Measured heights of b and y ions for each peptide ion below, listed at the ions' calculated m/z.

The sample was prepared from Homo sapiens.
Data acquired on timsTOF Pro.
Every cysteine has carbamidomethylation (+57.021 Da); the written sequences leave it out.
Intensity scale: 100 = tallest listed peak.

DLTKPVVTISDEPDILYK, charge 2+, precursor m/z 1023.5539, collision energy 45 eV
310.176 95 y2
423.260 100 y3
555.314 63 b5
748.424 46 y6
753.451 34 b7
877.467 58 y7
967.582 79 b9
1079.526 45 y9
1293.657 44 y11
1588.847 36 y14

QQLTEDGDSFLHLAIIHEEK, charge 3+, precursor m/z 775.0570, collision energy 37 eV
257.124 48 b2
370.208 57 b3
542.257 16 y4
545.306 100 y9^2
601.848 68 y10^2
655.341 73 y5
686.312 5 b12^2
768.425 5 y6
776.412 46 y13^2
804.923 53 y14^2
839.462 14 y7
862.436 38 y15^2
891.457 22 b16^2
926.957 77 y16^2
952.546 49 y8
977.481 92 y17^2
1034.023 49 y18^2
1089.605 50 y9
1234.559 40 b11

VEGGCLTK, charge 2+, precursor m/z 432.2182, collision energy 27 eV
248.160 39 y2
361.245 25 y3
521.275 26 y4
578.297 16 y5
635.318 41 y6
764.361 100 y7

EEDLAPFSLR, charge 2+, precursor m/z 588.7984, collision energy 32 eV
374.119 88 b3
375.235 100 y3
487.203 71 b4
619.356 26 y5
655.293 65 b6
690.393 97 y6
803.477 99 y7
918.504 60 y8
1047.547 64 y9